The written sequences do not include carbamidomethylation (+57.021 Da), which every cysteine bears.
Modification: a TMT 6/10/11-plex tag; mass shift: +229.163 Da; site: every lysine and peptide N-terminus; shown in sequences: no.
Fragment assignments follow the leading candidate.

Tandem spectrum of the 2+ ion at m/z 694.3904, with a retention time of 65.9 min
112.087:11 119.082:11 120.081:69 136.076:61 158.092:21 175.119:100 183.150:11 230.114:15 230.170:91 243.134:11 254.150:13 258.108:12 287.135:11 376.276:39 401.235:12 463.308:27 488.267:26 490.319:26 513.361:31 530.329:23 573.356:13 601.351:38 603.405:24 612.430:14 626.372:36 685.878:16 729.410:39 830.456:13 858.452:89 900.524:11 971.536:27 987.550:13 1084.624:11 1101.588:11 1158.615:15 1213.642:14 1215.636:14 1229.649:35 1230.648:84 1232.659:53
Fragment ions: 175.119 y1, 530.329 y4, 900.524 y7, 987.550 y8, 1101.588 y9, 401.235 b2, 488.267 b3, 601.351 b4, 729.410 b5, 858.452 b6, 971.536 b7, 1084.624 b8, 158.092 y1-NH3, 287.135 y2-NH3, 573.356 a4, 830.456 a6, 685.878 prec-NH3++, 112.087 imm R-NH3, 230.170 cleaved tag
Proposed sequence: GNSLQEILER, secure
Calculated monoisotopic mass: 1386.7670 Da
Precursor error: -0.5 ppm
Intensity explained: 48%
Cleavages seen: 9 of 9
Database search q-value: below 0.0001
Species: Homo sapiens
Order not shown by the fragments: none

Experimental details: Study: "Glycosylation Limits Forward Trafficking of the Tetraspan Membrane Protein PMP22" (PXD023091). Biological source: Homo sapiens. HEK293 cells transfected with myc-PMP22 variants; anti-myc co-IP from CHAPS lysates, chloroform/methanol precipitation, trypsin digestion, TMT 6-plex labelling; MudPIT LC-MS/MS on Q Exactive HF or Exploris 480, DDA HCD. Recorded for this sample: strain: HEK293; material: cell lysate; treatment: anti-myc co-immunoprecipitation (PMP22 bait); extract: anti-myc immunoprecipitate; method: TMT 6-plex, MudPIT LC-MS/MS. For digestion, trypsin was used. The spectra were recorded with HCD fragmentation.